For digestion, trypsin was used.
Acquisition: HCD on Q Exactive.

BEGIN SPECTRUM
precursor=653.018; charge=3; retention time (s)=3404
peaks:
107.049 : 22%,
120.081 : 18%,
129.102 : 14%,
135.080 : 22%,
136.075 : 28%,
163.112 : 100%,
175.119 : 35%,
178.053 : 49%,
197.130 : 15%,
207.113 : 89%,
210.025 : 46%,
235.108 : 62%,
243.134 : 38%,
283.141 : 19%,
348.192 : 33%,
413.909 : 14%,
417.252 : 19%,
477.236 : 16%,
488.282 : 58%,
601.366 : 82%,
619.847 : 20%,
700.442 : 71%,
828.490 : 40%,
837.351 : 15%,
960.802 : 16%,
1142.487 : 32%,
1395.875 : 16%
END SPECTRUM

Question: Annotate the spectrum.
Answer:
  120.081 imm(F)
  175.119 y1
  207.113 a2
  235.108 b2
  243.134 int(LE)
  283.141 int(PAN)
  348.192 b3
  477.236 b4
  488.282 y4
  601.366 y5
  619.847 y11++
  700.442 y6
  828.490 y7

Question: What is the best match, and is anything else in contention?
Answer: SFLEIEPANQQVLALER, 0.99

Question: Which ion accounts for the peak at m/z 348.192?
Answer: The peak at m/z 348.192 is the ion b3, which here means the first 3 residues (SFL), charge 1+.

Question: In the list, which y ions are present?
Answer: y1, y4, y5, y6, y7 and y11.

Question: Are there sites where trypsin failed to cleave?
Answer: Count: 0.

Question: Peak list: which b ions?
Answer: b2, b3 and b4.